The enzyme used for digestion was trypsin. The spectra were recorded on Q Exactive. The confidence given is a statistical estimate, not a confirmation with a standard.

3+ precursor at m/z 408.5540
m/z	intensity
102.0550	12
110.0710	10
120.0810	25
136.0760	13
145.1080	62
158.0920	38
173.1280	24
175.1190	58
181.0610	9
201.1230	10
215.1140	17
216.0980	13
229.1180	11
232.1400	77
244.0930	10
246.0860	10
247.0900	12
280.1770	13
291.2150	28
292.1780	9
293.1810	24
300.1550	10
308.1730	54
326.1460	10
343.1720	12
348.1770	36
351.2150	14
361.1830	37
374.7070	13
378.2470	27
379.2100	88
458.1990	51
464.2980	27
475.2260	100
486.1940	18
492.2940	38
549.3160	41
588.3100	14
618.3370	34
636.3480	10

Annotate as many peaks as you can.
y1 +R at 175.12, y2 +G at 232.14, y3 +E at 361.18, y4 +N at 475.23, y5 +L at 588.31, b1 +(itraq4)-Y at 308.17, b2 +A at 379.21, b3 +I at 492.29, b4 +G at 549.32, b5 +S at 636.35, y1-NH3 at 158.09, y2-NH3 at 215.11, y3-H2O at 343.17, y4-NH3 at 458.20, b5-H2O at 618.34, a1 at 280.18, a2 at 351.22, a3 at 464.30, int. SL-CO at 173.13, int. SL at 201.12, int. NE-CO at 216.10, int. NE at 244.09, Imm-E at 102.06, Imm-Y at 136.08, whole tag at 145.11

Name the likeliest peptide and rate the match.
(itraq4)-YAIGSLNEGR, 99%

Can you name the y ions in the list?
y1, y2, y3, y4 and y5.

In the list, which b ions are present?
b1, b2, b3, b4 and b5.

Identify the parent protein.
Short/branched chain specific acyl-CoA dehydrogenase, mitochondrial (Acadsb, Q9DBL1), residues 285 to 294.

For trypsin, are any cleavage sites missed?
No.